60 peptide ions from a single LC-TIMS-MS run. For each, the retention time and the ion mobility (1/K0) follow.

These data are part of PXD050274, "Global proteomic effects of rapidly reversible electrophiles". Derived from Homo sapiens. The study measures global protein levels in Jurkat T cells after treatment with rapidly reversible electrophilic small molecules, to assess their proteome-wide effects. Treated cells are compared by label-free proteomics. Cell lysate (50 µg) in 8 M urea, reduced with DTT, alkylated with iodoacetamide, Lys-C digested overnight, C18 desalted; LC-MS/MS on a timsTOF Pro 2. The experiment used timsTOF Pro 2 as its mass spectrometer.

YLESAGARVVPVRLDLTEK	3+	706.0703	32.1	1.010
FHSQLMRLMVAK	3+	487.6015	29.1	0.783
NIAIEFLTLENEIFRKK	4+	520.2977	48.6	0.778
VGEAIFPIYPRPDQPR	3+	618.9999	19.2	0.935
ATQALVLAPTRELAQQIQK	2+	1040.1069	34.4	1.275
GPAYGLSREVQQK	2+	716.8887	23.9	1.025
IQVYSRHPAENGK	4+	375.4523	15.2	0.722
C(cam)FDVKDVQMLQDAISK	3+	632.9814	38.9	0.859
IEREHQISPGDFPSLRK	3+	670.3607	25.0	0.898
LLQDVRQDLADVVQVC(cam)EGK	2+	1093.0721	39.7	1.247
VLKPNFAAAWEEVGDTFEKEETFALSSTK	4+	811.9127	49.0	1.050
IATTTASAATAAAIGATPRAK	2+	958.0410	26.5	1.269
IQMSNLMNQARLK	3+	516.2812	30.5	0.814
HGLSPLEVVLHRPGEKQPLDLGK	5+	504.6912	32.4	0.837
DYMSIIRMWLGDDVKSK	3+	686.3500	50.0	0.939
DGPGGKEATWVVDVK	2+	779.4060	29.5	1.052
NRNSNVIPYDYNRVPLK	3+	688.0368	27.4	0.937
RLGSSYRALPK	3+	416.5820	18.0	0.773
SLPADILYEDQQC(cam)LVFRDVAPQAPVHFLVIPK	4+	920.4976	47.1	1.110
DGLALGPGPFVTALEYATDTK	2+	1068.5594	54.2	1.237
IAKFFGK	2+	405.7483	17.0	0.756
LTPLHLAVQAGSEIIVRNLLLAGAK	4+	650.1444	50.5	0.889
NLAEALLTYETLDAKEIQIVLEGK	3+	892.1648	55.9	1.108
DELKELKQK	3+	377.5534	16.9	0.709
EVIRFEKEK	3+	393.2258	18.3	0.718
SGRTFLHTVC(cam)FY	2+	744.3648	33.0	1.018
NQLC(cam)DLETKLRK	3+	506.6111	26.5	0.765
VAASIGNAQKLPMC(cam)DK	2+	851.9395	25.0	1.146
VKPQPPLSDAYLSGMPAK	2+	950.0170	30.8	1.150
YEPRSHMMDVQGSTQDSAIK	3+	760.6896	22.3	0.919
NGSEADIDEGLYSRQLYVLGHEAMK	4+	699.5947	37.0	0.933
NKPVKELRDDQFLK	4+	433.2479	21.2	0.758
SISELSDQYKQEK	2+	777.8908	21.9	1.056
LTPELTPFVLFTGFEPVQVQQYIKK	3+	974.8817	53.3	1.101
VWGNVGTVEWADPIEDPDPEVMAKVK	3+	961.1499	41.8	0.997
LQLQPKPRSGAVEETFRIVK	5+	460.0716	27.6	0.807
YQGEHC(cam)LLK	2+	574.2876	19.2	0.922
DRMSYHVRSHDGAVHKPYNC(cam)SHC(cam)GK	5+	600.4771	14.0	0.853
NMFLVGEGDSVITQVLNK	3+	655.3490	47.2	0.933
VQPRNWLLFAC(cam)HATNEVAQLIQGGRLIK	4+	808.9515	49.6	1.028
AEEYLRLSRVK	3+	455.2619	22.9	0.726
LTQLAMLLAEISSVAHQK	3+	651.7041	51.8	0.947
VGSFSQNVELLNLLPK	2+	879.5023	46.8	1.103
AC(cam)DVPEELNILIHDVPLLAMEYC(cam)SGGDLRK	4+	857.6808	55.2	1.075
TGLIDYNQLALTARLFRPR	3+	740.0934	42.5	1.003
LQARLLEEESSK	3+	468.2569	23.5	0.773
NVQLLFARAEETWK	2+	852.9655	38.4	1.133
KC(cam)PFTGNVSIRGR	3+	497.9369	21.1	0.850
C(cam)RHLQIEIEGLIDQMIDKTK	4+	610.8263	44.1	0.911
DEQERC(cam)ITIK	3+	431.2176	19.8	0.724
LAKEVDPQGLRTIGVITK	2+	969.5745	29.2	1.176
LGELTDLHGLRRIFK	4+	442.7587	32.8	0.742
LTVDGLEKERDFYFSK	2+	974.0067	32.9	1.197
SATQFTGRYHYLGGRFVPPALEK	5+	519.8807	31.0	0.895
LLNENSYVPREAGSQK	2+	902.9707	23.9	1.128
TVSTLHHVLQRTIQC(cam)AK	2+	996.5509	24.4	1.231
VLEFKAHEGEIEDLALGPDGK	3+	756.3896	33.6	0.955
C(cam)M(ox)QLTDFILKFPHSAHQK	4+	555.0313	34.3	0.827
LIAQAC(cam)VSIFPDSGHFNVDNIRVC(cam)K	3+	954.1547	37.9	0.976
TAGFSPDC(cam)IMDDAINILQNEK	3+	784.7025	53.1	1.000